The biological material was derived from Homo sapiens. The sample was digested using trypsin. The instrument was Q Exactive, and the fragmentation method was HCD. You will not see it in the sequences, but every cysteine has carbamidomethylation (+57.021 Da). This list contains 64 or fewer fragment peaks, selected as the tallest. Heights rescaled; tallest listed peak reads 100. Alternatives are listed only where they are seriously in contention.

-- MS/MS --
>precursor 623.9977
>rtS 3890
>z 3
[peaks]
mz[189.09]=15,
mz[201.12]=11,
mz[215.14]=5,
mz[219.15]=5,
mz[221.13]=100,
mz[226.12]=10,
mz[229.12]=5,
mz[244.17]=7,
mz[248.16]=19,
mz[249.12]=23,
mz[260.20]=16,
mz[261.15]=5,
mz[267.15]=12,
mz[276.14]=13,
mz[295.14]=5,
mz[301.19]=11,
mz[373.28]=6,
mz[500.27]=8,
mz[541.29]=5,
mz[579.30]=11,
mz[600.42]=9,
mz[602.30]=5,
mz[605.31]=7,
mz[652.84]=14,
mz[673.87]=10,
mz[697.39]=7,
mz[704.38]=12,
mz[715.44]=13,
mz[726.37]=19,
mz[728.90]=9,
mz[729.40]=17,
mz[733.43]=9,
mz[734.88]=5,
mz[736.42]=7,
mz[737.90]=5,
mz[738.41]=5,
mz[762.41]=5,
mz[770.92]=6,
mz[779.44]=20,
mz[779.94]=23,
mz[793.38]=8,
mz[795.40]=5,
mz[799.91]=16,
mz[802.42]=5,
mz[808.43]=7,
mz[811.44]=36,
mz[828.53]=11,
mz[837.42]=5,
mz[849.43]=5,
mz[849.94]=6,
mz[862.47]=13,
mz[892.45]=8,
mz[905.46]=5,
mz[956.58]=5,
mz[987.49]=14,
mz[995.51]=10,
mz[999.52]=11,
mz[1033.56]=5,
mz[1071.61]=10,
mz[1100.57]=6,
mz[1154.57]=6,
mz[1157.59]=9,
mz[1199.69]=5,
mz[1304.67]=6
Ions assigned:
y2 +LK	260.20
y3 +L	373.28
y6 +DNL	715.44
y7 +L	828.53
y8 +Q	956.58
y9 +D	1071.61
y10 +K	1199.69
y11^2 +M[Oxidation]	673.87
y12^2 +Q	737.90
y13^2 +F	811.44
y13^3	541.29
b2 +TF	249.12
y12-H2O^2	728.90
y12-NH3^2	729.40
y13-CH4SO^2	779.44
y13-H2O^2	802.42
a2	221.13
y12^2 iso1	738.41
y13-CH4SO^2 iso1	779.94
Sequences that fit:
1. TFFQM[Oxidation]KDQLDNLLLK | almost certain
Precursor error: +0.3 ppm
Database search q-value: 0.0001
Organism: Homo sapiens
Neutral mass: 1868.971 Da
Order taken from the database: T1-F2, D10-L12, L14-K15